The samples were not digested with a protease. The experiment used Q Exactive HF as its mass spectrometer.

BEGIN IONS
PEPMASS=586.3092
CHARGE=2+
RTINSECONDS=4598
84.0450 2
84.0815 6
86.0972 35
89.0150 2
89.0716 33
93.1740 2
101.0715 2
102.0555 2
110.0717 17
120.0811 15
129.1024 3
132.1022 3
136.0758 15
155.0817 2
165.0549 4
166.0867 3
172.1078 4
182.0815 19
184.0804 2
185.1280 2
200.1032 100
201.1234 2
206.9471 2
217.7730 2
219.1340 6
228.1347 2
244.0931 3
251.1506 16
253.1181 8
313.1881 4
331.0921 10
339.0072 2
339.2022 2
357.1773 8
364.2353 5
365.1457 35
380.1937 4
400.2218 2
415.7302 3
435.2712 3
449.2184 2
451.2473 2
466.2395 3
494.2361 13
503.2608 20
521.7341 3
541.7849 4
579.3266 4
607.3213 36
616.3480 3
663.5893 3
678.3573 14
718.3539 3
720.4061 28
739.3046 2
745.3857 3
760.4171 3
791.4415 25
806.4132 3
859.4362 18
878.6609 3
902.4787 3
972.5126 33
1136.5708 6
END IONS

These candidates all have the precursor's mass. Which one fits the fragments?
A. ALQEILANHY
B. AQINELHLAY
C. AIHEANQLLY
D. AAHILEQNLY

B, i.e. AQINELHLAY.

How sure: 99%
Labelled peaks:
m/z 84.0450: imm E-18
m/z 86.0972: imm L/I
m/z 101.0715: imm Q
m/z 102.0555: imm E
m/z 110.0717: imm H
m/z 136.0758: imm Y
m/z 172.1078: a2
m/z 182.0815: y1
m/z 185.1280: int. LA
m/z 200.1032: b2
m/z 228.1347: int. IN
m/z 244.0931: int. NE
m/z 251.1506: int. LH
m/z 253.1181: y2
m/z 313.1881: b3
m/z 357.1773: int. INE
m/z 364.2353: int. LHL
m/z 380.1937: int. ELH
m/z 435.2712: int. LHLA
m/z 451.2473: b8-18(2+)
m/z 494.2361: int. NELH
m/z 503.2608: y4
m/z 541.7849: y9-18(2+)
m/z 616.3480: y5
m/z 745.3857: y6
m/z 806.4132: b7
m/z 859.4362: y7
m/z 902.4787: b8-17
m/z 972.5126: y8